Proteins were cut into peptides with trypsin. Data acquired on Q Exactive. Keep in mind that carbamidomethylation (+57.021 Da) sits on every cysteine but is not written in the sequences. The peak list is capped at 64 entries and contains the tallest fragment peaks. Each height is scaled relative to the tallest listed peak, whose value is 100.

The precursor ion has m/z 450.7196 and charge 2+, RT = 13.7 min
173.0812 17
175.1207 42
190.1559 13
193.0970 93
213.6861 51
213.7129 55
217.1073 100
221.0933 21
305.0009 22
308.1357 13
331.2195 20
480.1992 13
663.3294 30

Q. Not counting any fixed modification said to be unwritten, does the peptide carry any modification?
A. No modification to report.

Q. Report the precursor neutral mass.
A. From (m/z − 1.00728) × 2 we get 899.425 Da.

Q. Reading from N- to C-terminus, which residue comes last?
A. R = arginine.

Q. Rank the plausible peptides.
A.
1) GYAYDRR: 0.95

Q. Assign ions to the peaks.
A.
mz,ion
193.0970,a2
175.1207,y1
663.3294,y5-NH3
221.0933,b2
331.2195,y2

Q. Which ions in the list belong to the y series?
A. y1 and y2.

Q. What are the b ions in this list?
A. b2.